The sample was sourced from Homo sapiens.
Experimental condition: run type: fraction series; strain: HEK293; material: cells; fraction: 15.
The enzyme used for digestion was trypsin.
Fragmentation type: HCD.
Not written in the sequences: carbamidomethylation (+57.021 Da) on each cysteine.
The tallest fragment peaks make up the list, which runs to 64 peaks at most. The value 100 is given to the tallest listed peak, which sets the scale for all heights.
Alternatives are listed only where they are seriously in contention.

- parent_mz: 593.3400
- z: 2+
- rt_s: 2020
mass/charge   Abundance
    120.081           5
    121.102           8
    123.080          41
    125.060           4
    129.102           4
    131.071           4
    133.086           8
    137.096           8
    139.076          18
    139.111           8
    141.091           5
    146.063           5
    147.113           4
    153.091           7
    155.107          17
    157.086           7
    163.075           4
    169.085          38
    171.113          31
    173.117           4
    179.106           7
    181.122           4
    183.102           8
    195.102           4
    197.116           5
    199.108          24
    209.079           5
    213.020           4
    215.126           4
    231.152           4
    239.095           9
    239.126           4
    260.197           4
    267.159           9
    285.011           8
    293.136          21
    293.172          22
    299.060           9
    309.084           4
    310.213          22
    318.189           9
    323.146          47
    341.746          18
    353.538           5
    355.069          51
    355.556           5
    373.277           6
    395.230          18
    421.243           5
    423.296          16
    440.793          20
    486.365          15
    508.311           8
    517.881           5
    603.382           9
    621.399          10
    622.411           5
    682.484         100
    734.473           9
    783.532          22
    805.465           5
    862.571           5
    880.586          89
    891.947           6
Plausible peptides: {"(carb)-MMPTPVILLK": 0.99}
Mods: carbamylation on the N-terminus
Elemental formula: C54H96N12O13S2
Mass error: -0.6 ppm
Intensity explained: 40%
Backbone bonds with an ion: 7 of 9
Taxon: Homo sapiens
Measured neutral mass: 1184.665 Da
Stretches of unproven order: M1-M2, P5-V6
What each peak is: 129.102 y1-H2O, 147.113 y1, 260.197 y2, 310.213 int. PVI, 341.746 y6++, 373.277 y3, 395.230 int. PTPV, 423.296 int. PVIL, 440.793 y8++, 486.365 y4, 508.311 int. PTPVI, 621.399 int. PTPVIL, 682.484 y6, 783.532 y7, 862.571 y8-H2O, 880.586 y8